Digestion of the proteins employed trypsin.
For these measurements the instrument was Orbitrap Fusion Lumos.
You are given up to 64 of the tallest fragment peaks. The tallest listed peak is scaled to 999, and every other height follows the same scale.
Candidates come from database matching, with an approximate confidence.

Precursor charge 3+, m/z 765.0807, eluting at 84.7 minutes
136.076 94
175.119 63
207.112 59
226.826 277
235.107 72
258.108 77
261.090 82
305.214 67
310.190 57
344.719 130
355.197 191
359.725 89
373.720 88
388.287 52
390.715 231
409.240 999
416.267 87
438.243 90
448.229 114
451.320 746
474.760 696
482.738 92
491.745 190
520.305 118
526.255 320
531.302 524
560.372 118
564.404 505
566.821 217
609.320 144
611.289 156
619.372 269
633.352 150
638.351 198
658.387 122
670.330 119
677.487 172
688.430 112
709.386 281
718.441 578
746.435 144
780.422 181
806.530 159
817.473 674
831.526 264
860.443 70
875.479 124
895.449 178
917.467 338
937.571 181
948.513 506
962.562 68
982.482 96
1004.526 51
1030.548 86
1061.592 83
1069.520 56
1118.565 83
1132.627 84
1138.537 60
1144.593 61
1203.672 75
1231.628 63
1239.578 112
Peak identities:
| m/z | ion |
|---|---|
| 451.320 | y1+ |
| 564.404 | y2+ |
| 677.487 | y3+ |
| 806.530 | y4+ |
| 937.571 | y5+ |
| 638.351 | b3+ |
| 709.386 | b4+ |
| 780.422 | b5+ |
| 895.449 | b6+ |
| 982.482 | b7+ |
| 1069.520 | b8+ |
| 1138.537 | b9-H2O+ |
| 1239.578 | b10-H2O+ |
| 258.108 | internal AAD |
| 305.214 | cleaved tag |
Potential peptides: {"(+304.21)-TTMAADSSSTVMELLK(+304.21)": 0.99}
Modified residues: a TMTpro tag on the N-terminus and a TMTpro tag on K16
Monoisotopic mass: 2292.2202 Da
Precursor error: +0.0 ppm
Bond coverage: 11 of 15
Order not fixed by the main ion series: T1-M3, S9-V11
Likely co-fragmented peptide: (+304.21)-NTVVIMTSNLGSDLIQER, charge 3, m/z 765.42; its peaks: y1+ 175.119, b2+ 520.305, b3+ 619.372, y5+ 658.387, b4+ 718.441, b5+ 831.526, y7+ 860.443, y8+ 917.467, b6+ 962.562, y9+ 1030.548, y10+ 1144.593, y11+ 1231.628